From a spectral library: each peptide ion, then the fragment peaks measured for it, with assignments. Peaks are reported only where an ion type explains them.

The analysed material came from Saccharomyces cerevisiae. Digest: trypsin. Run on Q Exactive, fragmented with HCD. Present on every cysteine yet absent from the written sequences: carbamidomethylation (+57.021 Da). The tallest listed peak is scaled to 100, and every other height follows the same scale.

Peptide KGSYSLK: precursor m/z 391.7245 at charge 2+
60.045 / 3 [immonium S]; 84.082 / 100 [immonium K-NH3]; 86.097 / 41 [immonium L/I]
101.108 / 3 [a1]; 129.102 / 63 [y1-H2O]; 130.087 / 29 [y1-NH3]
136.076 / 34 [immonium Y]; 147.113 / 52 [y1]; 169.097 / 3 [b2-NH3]
186.123 / 2 [b2]; 256.129 / 3 [b3-NH3]; 260.196 / 5 [y2]
347.229 / 2 [y3]; 383.211 / 55 [precursor-NH3(2+)]; 505.235 / 2 [b5-H2O]
506.228 / 2 [b5-NH3]; 510.295 / 1 [y4]; 523.254 / 1 [b5]
597.323 / 3 [y5]; 619.312 / 5 [b6-NH3]; 636.333 / 4 [b6]
654.345 / 29 [y6]
Certainty: 99%